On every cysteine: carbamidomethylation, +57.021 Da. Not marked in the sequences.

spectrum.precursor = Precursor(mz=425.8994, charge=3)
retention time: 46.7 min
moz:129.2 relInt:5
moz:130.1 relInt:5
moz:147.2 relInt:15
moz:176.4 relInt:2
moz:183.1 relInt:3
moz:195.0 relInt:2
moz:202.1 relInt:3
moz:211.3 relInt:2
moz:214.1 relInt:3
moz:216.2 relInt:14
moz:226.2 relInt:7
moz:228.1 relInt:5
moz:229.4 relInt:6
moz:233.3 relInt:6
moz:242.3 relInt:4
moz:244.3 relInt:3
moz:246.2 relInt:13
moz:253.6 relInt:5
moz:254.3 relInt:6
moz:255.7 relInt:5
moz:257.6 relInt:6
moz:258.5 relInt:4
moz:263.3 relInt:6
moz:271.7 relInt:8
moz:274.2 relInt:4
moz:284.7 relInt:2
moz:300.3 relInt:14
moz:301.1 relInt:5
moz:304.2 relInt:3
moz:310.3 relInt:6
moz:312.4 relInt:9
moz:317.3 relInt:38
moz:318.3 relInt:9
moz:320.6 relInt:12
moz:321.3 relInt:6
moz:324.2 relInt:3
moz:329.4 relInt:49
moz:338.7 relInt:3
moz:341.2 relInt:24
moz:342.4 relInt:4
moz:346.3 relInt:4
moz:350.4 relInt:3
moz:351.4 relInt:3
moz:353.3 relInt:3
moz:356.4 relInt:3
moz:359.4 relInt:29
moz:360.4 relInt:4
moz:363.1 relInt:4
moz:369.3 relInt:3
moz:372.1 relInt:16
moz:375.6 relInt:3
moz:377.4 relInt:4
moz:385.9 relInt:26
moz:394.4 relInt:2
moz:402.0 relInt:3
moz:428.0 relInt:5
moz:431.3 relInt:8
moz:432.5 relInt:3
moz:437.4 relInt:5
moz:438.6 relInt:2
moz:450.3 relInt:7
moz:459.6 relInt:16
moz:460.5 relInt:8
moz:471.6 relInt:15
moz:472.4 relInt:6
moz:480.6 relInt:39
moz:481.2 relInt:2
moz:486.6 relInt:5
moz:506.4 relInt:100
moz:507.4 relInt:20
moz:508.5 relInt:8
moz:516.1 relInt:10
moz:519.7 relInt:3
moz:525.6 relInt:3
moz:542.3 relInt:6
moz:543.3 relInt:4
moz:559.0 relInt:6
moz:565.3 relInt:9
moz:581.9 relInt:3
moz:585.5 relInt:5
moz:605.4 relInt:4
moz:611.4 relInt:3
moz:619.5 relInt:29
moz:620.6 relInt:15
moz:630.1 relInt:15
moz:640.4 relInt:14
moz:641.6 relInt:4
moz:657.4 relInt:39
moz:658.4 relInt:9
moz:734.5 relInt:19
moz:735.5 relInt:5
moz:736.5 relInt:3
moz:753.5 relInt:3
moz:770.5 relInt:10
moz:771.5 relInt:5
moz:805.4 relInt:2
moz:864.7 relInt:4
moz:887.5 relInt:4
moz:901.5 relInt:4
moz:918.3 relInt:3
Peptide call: CRPQDLFLVK
Confidence: 99%
PTMs: only the fixed ones; Molecular formula: C57H94N16O15S; Backbone bonds with an ion: 7 of 9; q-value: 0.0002; Protein match: ATPase H+ transporting V1 subunit E2 (ATP6V1E2, A0A4X1SHU1); Residues: 211-220; Organism: Sus scrofa; Order taken from the database: C1-R2, P3-Q4
Peak annotations:
y1+: 147.2
y2+: 246.2
y3+: 359.4
y4+: 506.4
y5+: 619.5
y6+: 734.5
y8++: 480.6
b2+: 317.3
b4+: 542.3
b5+: 657.4
b5++: 329.4
b6+: 770.5
b6++: 385.9
b7++: 459.6
b8++: 516.1
b9++: 565.3
y3-H2O+: 341.2
y8-H2O++: 471.6
b2-NH3+: 300.3
y3+ iso1: 360.4
y4+ iso1: 507.4
y5+ iso1: 620.6
b5+ iso1: 658.4
y6+ iso1: 735.5
b6+ iso1: 771.5

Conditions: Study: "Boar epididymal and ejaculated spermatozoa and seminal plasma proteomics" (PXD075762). In terms of species, the sample is from Sus scrofa domesticus. Proteins were cut into peptides with trypsin. Instrument = LTQ Orbitrap Velos; fragmentation = CID. Low-resolution MS/MS; allow 0.5 m/z on fragment masses.